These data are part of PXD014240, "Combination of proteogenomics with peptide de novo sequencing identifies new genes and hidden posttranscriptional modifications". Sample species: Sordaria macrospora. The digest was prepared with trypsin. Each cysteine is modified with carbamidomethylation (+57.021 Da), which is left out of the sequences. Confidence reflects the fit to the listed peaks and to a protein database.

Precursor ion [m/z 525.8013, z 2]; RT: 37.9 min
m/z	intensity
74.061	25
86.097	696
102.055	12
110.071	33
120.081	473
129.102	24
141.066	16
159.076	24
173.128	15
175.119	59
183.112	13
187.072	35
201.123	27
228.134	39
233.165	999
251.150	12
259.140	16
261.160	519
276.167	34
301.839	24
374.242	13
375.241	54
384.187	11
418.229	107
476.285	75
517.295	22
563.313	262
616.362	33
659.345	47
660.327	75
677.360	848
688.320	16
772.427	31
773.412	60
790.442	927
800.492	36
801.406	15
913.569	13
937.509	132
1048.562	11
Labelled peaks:
imm. T: 74.061
imm. L/I: 86.097
imm. F: 120.081
int(TV-CO): 173.128
y1: 175.119
int(TV-H2O): 183.112
int(TV): 201.123
int(IN): 228.134
a2: 233.165
y2-NH3: 259.140
b2: 261.160
y2: 276.167
b3: 374.242
y3: 375.241
y4: 476.285
precursor-NH3 2+: 517.295
y5: 563.313
b6-NH3: 659.345
y6-NH3: 660.327
y6: 677.360
y7-H2O: 772.427
y7-NH3: 773.412
y7: 790.442
y8: 937.509
Plausible peptides: {"LFINSTVTR": "almost certain, 99%"}
Molecular formula: C47H79N13O14
Mass error: +1.0 ppm
Explained intensity: 93%
Backbone bonds with an ion: 8 of 8
Protein match: Phenol 2-monooxygenase (SMACR_06784, A0A8S8ZNQ0)
Position in protein: 461-469
Observed mass: 1049.588 Da